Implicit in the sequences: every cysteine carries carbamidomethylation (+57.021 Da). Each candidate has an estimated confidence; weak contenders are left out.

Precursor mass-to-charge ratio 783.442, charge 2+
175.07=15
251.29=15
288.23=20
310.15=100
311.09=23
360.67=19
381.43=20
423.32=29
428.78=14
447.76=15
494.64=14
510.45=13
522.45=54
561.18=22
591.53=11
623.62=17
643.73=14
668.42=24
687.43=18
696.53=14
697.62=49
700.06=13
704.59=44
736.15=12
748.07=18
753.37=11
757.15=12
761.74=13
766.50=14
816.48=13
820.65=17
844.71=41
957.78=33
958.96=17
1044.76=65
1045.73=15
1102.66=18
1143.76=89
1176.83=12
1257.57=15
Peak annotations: 175.07: y1, 310.15: b3, 423.32: b4, 522.45: b5, 591.53: b6-H2O, 696.53: b14^2+, 697.62: y13^2+, 704.59: b7-H2O, 844.71: y8, 957.78: y9, 958.96: y9 isotope, 1044.76: y10, 1045.73: y10 isotope, 1143.76: y11
Matches:
- TAHLVSIGSLQVANR (0.99)
PTMs: none | Bond coverage: 7 of 14 | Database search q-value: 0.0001 | Protein: Putative peptidase (KEC54_08320, A0A1P8QWQ3) | Precursor neutral mass: 1564.869 Da

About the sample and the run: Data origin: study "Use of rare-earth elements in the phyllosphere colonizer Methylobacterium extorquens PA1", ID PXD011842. Sample source (organism): Methylorubrum extorquens PA1. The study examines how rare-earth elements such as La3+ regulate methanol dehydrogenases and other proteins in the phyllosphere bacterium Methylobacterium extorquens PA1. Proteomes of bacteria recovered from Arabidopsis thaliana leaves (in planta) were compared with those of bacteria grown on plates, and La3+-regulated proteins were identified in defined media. Recorded for this sample: strain: PA1; material: bacterial cells. Digestion was done with trypsin. Fragmentation by HCD; spectra measured on Orbitrap Fusion. Fragment masses are of low resolution, good to about 0.5 m/z.